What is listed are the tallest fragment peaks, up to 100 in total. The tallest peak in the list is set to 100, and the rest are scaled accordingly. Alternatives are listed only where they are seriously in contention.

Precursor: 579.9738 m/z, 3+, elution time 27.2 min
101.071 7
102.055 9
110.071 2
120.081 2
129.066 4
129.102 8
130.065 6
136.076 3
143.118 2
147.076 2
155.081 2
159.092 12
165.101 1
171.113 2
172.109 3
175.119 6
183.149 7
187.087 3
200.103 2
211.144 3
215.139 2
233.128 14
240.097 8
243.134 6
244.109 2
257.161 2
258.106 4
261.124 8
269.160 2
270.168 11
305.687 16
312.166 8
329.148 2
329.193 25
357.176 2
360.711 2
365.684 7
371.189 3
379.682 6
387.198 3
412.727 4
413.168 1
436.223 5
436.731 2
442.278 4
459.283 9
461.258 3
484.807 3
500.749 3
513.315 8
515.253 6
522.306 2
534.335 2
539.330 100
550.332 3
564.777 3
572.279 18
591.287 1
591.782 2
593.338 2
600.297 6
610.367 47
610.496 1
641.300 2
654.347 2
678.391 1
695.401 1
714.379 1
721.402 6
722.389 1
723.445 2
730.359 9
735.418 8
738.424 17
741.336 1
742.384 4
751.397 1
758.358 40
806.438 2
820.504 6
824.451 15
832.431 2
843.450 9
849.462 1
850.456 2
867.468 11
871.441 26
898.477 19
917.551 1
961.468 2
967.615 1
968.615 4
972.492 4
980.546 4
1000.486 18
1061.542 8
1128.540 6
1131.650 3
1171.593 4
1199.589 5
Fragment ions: {"Imm-Q": 101.071, "Imm-E": 102.055, "PG internal": 155.081, "Imm-W": 159.092, "y3++": 165.101, "QA-CO internal": 172.109, "y1": 175.119, "PL-CO internal": 183.149, "QA internal": 200.103, "PL internal": 211.144, "LE-CO internal": 215.139, "EQ-H2O internal": 240.097, "LE internal": 243.134, "GW internal": 244.109, "EQ internal": 258.106, "y5++": 270.168, "y6++": 305.687, "y3-NH3": 312.166, "EQA internal": 329.148, "y3": 329.193, "b6++": 379.682, "b3": 387.198, "b7++": 436.223, "y4": 442.278, "b8++": 500.749, "b4": 515.253, "y5-NH3": 522.306, "y5": 539.330, "b9++": 564.777, "b5": 572.279, "b10-H2O++": 591.287, "b10-NH3++": 591.782, "y6-NH3": 593.338, "b10++": 600.297, "y6": 610.367, "y7-NH3": 721.402, "a6": 730.359, "y7": 738.424, "b6-NH3": 741.336, "b6": 758.358, "a7": 843.450, "y8-H2O": 849.462, "y8": 867.468, "b7": 871.441, "a8": 972.492, "y9": 980.546, "b8": 1000.486, "b9": 1128.540, "a10": 1171.593, "b10": 1199.589}
Rank 1: RTEQGWLEQAPLPGR (99%)
PTMs: none
Share of listed intensity explained: 72%
Bonds covered: 11 of 14
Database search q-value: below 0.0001
Protein match: Kelch repeat-containing protein (Amuc_1425, B2UKX4)
Location: 163-177
Protein's organism: Akkermansia muciniphila
Order not shown by the fragments: R1-E3, P13-G14

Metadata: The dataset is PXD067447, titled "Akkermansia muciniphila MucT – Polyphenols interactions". Material from Akkermansia muciniphila ATCC BAA-835 was analysed. Conditions of this sample: strain: MucT (ATCC BAA-835); material: cells; medium: basal medium; treatment: vehicle control; time: 12 h. Proteins were digested with trypsin. Fragment spectra were generated by HCD and measured on Orbitrap Exploris 480.